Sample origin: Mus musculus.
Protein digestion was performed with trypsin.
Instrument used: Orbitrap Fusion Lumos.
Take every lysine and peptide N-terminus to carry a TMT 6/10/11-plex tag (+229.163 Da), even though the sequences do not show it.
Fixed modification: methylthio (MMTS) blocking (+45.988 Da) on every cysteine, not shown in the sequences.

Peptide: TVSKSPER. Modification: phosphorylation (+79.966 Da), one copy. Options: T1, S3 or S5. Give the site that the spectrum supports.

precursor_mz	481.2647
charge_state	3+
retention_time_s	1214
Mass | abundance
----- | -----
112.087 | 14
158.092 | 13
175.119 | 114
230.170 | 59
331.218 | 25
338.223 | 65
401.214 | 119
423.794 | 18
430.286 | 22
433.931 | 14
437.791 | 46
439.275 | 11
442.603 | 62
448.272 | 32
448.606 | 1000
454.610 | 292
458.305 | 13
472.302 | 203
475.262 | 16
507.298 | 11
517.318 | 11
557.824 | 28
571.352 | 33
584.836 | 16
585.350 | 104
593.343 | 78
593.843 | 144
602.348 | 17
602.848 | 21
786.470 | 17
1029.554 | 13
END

TVSKS(+79.97)PER, with S5 as the site. It is S5, and not S3, that fits b4²⁺ at 437.791 and b3 at 517.318. Supporting ion data: b1 at 331.218, b2 at 430.286 and b4²⁺ at 437.791. Fit: S5, not T1.

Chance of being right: 99%
Peak annotations: 448.606 is precursor-H3PO4³⁺; 472.302 is b5-H3PO4²⁺; 401.214 is y3; 175.119 is y1; 585.350 is b7-H3PO4²⁺; 230.170 is whole tag; 437.791 is b4²⁺; 331.218 is b1; 430.286 is b2; 475.262 is precursor-H2O³⁺; 112.087 is Imm-R-NH3; 158.092 is y1-NH3; 507.298 is y7-H3PO4²⁺; 517.318 is b3